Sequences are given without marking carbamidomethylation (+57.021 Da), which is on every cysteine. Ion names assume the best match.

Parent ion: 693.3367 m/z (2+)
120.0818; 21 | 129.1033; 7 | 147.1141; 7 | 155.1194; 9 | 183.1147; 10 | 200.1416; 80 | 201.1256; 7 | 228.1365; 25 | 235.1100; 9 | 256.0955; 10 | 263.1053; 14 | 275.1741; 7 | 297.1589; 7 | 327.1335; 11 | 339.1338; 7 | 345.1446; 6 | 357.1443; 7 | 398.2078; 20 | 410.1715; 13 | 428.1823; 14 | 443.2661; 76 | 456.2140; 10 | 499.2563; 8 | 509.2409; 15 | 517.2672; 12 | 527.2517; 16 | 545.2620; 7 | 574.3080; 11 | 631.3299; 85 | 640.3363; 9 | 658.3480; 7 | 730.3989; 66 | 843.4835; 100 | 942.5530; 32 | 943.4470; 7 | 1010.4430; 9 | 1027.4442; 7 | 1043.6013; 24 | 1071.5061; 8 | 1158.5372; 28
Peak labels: y3 +HEL = 398.2078, y8 = 943.4470, y10 +GA = 1071.5061, y11 +S = 1158.5372, b2 +NI = 228.1365, y10-H2O(2+) = 527.2517, b3-H2O = 297.1589, a2 = 200.1416
Hits: {"NISGASDETLHEL": "strong"}
PTMs: none | Formula: C57H92N16O24 | Share of listed intensity explained: 23% | Bonds covered: 4 of 12 | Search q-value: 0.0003 | Source protein: Phosphoserine aminotransferase (SER1, P33330) | Precursor neutral mass: 1384.659 Da | Cleavage: one end was not made by the enzyme | Order taken from the database: N1-I2, G4-A5, S6-L10, H11-L13

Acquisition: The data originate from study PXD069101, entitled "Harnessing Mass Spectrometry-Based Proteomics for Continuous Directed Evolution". This one is from Saccharomyces cerevisiae. Sample conditions: method: nano C18 LC, Orbitrap Fusion DDA, label-free. The proteins underwent trypsin digestion. Fragmentation type: HCD.